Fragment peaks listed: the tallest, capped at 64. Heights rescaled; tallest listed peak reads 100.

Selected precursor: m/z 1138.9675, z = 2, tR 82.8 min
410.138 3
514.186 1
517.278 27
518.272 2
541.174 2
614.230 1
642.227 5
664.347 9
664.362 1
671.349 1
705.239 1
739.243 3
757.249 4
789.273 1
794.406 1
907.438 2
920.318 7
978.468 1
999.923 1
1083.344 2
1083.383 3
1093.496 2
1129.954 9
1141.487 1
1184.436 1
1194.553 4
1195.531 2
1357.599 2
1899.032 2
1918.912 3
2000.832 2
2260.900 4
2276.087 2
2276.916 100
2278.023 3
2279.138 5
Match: YDMMTDYYTDADQFPWSK
ID confidence: 99%
PTMs: none
Error: +5.5 ppm
Bond coverage: 12 of 17
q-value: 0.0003
Order taken from the database: Y1-D2, D12-Q13, P15-K18
Matched peaks: {"b3": 410.138, "y4": 517.278, "b4": 541.174, "a5": 614.230, "b5": 642.227, "y5": 664.347, "b6-H2O": 739.243, "b6": 757.249, "y7": 907.438, "b7": 920.318, "y8": 978.468, "y16^2+": 999.923, "b8": 1083.383, "y9": 1093.496, "p-H2O^2+": 1129.954, "b9": 1184.436, "y10": 1194.553, "y11": 1357.599, "p": 2276.916}

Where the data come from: Proteins were subjected to digestion with trypsin. MS/MS acquired on timsTOF HT.